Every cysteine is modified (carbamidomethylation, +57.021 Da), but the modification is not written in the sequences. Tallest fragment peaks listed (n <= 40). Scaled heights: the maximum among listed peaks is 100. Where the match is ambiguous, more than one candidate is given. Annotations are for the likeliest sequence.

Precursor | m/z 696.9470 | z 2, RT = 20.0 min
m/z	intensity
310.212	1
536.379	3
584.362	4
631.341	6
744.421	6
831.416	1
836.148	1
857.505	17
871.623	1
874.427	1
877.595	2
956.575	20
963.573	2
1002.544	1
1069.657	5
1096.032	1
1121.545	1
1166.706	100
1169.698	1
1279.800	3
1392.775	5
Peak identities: 1166.706: y11, 956.575: y9, 857.505: y8, 744.421: y7, 631.341: y6, 1069.657: y10, 1279.800: y12, 536.379: b5, 310.212: int PLV
Ranked matches:
1. LIPLVILNALEGK	99%
Modified residues: none
Molecular formula: C66H117N15O17
Monoisotopic mass: 1391.8752 Da
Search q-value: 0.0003
Observed mass: 1391.879 Da
Order not shown by the fragments: N8-K13

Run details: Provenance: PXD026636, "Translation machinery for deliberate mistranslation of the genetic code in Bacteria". This one is from Escherichia coli. The sample: material: affinity-purified GFP-mCherry reporter protein; extract: trypsin and chymotrypsin digest. Proteins were digested with trypsin. MS/MS acquired on timsTOF Pro.